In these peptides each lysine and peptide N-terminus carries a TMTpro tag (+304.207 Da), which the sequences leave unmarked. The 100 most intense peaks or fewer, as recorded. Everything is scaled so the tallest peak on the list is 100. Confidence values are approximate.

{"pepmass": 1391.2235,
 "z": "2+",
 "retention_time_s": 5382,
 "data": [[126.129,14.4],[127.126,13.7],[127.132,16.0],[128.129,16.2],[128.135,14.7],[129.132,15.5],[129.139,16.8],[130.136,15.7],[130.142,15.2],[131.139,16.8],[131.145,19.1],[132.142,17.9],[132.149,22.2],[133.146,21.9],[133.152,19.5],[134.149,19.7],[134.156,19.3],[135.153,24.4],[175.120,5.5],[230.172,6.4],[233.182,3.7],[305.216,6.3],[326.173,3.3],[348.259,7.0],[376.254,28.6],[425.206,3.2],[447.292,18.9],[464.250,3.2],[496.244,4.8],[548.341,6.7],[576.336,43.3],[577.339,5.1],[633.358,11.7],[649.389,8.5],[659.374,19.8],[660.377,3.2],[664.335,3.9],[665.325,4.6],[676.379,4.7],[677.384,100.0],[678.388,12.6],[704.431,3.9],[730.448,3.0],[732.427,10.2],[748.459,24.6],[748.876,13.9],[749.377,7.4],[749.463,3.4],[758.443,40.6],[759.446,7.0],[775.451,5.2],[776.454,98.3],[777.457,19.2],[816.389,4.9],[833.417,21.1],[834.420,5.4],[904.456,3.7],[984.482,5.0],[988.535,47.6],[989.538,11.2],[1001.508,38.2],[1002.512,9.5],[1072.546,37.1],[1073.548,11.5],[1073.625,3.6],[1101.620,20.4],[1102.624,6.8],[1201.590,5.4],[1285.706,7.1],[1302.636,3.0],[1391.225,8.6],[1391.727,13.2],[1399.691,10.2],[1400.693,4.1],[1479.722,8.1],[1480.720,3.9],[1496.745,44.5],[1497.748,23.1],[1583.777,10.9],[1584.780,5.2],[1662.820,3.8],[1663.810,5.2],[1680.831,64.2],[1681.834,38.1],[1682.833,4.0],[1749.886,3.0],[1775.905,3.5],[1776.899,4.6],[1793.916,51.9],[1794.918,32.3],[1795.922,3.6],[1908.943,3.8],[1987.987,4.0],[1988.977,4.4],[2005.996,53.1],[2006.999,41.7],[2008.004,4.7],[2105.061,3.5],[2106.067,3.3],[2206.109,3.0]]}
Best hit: AAETVPDLPSPPTEAPAPASNTSTR, probability 0.99
Mods: only the fixed ones
Precursor mass error: +6.2 ppm
Matched intensity: 96%
Cleavages seen: 20 of 24
From protein: TOM1-like protein 2 (Tom1l2, Q5SRX1)
Location: 470-494
Order not fixed by the main ion series: P18-A19, S20-N21, T22-T24
Ion assignments: 677.384 b4, 776.454 b5, 1680.831 y17, 2005.996 y20, 1793.916 y18, 988.535 b7, 1496.745 y15, 576.336 b3, 2006.999 y20 isotope, 758.443 b5-H2O, 1001.508 y10, 1681.834 y17 isotope, 1072.546 y11, 1794.918 y18 isotope, 376.254 b1, 748.459 a5, 135.153 reporter, 1497.748 y15 isotope, 132.149 reporter, 133.146 reporter, 833.417 y8, 1101.620 b8, 659.374 b4-H2O, 134.149 reporter, 133.152 reporter, 134.156 reporter, 777.457 b5 isotope, 131.145 reporter, 447.292 b2, 132.142 reporter, 131.139 reporter, 129.139 reporter, 128.129 reporter, 127.132 reporter, 130.136 reporter, 129.132 reporter, 130.142 reporter, 128.135 reporter, 126.129 reporter, 748.876 y15++, 127.126 reporter, 1391.727 parent++ isotope, 678.388 b4 isotope, 1073.548 y11 isotope, 989.538 b7 isotope, 1583.777 y16, 1399.691 y14, 1002.512 y10 isotope, 1391.225 parent++, 649.389 a4, 1479.722 y15-NH3, 749.377 y15++ isotope, 1285.706 b10, 348.259 a1, 759.446 b5-H2O isotope, 1102.624 b8 isotope, 548.341 a3, 305.216 tag ion, 175.120 y1, 1201.590 y12, 834.420 y8 isotope, 1584.780 y16 isotope, 1663.810 y17-NH3, 577.339 b3 isotope, 984.482 y10-NH3, 816.389 y8-NH3, 496.244 PPTEA internal, 2008.004 y20 2nd isotope, 1776.899 y18-NH3, 665.325 y6, 1988.977 y20-H2O isotope, 1400.693 y14 isotope, 1987.987 y20-H2O, 1682.833 y17 2nd isotope, 1480.720 y15-NH3 isotope, 1662.820 y17-H2O, 1908.943 y19, 904.456 y9, 1073.625 a8, 1795.922 y18 2nd isotope, 1775.905 y18-H2O, 2105.061 y21, 749.463 a5 isotope, 2106.067 y21 isotope, 326.173 PDL internal, 464.250 y4, 660.377 b4-H2O isotope, 425.206 PPTE internal, 2206.109 y22, 1302.636 y13

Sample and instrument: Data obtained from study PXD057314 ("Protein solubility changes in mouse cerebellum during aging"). The sample derives from Mus musculus. Proteolysis: trypsin. Instrument: Orbitrap Exploris 480 (fragmentation by HCD).